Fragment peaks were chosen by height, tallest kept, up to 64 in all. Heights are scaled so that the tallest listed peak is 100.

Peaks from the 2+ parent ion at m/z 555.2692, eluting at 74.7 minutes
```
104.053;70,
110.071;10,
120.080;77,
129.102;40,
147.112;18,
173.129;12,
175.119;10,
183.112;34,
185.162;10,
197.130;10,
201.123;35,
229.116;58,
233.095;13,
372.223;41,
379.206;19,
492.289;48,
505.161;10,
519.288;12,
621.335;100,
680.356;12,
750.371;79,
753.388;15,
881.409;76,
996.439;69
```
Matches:
- LDMEELFGR, 0.99
Modifications: none
Error: +1.4 ppm
Cleavages seen: 7 of 8
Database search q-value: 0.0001
Species: Vibrio cholerae
Order not shown by the fragments: F7-G8
Fragment matches:
ion	m/z
y1	175.119
y3	379.206
y4	492.289
y5	621.335
y6	750.371
y7	881.409
y8	996.439
b2	229.116
a2	201.123
immonium M	104.053
immonium F	120.080

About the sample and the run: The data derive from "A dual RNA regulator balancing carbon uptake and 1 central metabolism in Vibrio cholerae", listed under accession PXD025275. The sample is from Vibrio cholerae O1 biovar El Tor str. N16961. Sample details: material: cell lysate immunoprecipitate; genotype: wild type with SPA-tagged vcdP over-expression plasmid; treatment: anti-FLAG pull-down; medium: LB; time: mid-log phase. The protease used was trypsin. Run on Q Exactive Plus, fragmented with HCD.